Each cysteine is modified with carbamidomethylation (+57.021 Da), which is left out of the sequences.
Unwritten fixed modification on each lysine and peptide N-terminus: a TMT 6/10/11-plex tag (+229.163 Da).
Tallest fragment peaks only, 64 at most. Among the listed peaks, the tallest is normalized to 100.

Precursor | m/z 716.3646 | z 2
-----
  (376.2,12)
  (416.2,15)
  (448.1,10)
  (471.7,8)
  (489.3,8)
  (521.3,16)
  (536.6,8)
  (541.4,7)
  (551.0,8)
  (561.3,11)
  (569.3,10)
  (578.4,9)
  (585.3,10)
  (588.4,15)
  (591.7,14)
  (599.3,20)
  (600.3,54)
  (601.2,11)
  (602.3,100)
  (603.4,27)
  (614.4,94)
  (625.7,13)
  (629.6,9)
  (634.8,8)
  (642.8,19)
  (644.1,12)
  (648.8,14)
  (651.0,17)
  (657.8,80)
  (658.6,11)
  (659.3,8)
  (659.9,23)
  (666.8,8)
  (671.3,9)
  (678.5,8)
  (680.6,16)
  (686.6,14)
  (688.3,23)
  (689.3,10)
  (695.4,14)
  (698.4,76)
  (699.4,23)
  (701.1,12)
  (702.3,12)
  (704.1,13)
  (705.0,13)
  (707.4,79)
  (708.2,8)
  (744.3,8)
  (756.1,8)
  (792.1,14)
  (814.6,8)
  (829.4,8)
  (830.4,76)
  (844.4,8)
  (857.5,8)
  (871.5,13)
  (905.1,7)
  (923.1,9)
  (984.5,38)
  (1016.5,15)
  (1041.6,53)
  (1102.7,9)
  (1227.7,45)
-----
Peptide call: WWPGDLGWSV (0.99)
Mods: only the fixed ones
Calculated monoisotopic mass: 1430.7186 Da
Bond coverage: 7 of 9
Protein: Peroxisomal acyl-coenzyme A oxidase 2 (Acox2, P97562)
Residues: 190-199
Measured neutral mass: 1430.715 Da
Specificity: one end was not made by the enzyme
Peak annotations: b(1) = 416.2, y(4) = 448.1, y(5) = 561.3, b(2) = 602.3, b(2) M+1 = 603.4, b(3) = 699.4, parent-H2O^2 = 707.4, y(8) = 830.4, b(5) = 871.5, b(6) = 984.5, y(9) = 1016.5, b(7) = 1041.6, b(8) = 1227.7

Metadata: The analysed material came from Rattus norvegicus. Experimental condition: strain: Han Wistar (RjHan:WI); time: 12 weeks on diet; diet: CDAA and CSAA animals mixed in one TMT plex. The digesting enzyme was trypsin. MS/MS on Orbitrap Fusion Lumos, fragmentation by CID. The fragment scans are low resolution (about ±0.5 m/z).